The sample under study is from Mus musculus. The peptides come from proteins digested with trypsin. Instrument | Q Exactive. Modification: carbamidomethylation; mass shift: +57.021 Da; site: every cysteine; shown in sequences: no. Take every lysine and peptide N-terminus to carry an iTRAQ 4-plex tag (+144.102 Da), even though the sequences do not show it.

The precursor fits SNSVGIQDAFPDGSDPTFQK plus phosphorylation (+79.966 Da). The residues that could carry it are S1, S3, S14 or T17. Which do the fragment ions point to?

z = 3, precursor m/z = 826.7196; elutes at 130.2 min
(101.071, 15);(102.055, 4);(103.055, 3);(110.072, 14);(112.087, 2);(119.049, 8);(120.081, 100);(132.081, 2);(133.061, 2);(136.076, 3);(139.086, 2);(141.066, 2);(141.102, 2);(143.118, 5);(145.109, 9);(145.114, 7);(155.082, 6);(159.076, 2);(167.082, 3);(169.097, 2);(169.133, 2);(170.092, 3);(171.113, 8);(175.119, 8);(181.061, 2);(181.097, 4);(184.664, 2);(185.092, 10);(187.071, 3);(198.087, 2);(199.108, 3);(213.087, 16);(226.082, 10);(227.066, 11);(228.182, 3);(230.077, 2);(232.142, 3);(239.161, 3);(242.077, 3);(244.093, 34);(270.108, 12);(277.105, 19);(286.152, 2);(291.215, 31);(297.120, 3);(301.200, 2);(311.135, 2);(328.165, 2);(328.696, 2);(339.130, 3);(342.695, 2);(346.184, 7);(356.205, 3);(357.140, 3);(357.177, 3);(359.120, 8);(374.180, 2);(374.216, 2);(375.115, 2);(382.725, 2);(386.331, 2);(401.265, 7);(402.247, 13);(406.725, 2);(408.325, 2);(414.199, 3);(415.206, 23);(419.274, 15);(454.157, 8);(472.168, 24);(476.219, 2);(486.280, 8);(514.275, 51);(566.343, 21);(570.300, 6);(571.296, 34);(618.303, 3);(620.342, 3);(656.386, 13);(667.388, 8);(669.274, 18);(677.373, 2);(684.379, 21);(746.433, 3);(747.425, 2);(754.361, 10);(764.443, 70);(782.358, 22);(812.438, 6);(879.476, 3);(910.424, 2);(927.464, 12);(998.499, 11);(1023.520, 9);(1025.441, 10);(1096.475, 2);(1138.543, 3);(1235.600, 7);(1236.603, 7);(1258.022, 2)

Assigned site S3: SNS(+79.97)VGIQDAFPDGSDPTFQK. When tested against b1 at 232.142 and b2 at 346.184, the placement at S3 holds and the placement at S1 does not. The assignment to S3 agrees with b5 at 669.274, b6 at 782.358 and b8 at 1025.441, while the assignment to S14 does not. Placement on S3 fits b5 at 669.274, y5 at 764.443 and b6 at 782.358; placement on T17 does not.

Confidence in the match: 0.99
Peak annotations:
m/z 101.071: imm(Q)
m/z 120.081: imm(F)
m/z 143.118: int(GI-28)
m/z 145.109: whole tag
m/z 159.076: int(DA-28)
m/z 171.113: int(GI)
m/z 181.097: int(PT-18)
m/z 185.092: int(PD-28)
m/z 187.071: int(DA)
m/z 199.108: int(PT)
m/z 213.087: int(PD)
m/z 232.142: b1
m/z 244.093: int(QD)
m/z 270.108: int(PDG)
m/z 291.215: y1
m/z 346.184: b2
m/z 357.140: int(PDGS)
m/z 357.177: int(IQD)
m/z 374.216: y5-17^2
m/z 375.115: int(DGSD)
m/z 382.725: y5^2
m/z 401.265: y2-18
m/z 402.247: y2-17
m/z 414.199: int(GIQD)
m/z 415.206: b3-98
m/z 419.274: y2
m/z 472.168: int(PDGSD)
m/z 514.275: b4-98
m/z 566.343: y3
m/z 571.296: b5-98
m/z 618.303: y10^2
m/z 667.388: y4
m/z 669.274: b5
m/z 684.379: b6-98
m/z 746.433: y5-18
m/z 747.425: y5-17
m/z 754.361: a6
m/z 764.443: y5
m/z 782.358: b6
m/z 812.438: b7-98
m/z 879.476: y6
m/z 910.424: b7
m/z 927.464: b8-98
m/z 998.499: b9-98
m/z 1023.520: y8
m/z 1025.441: b8
m/z 1096.475: b9
m/z 1138.543: y9
m/z 1235.600: y10
m/z 1236.603: y10 M+1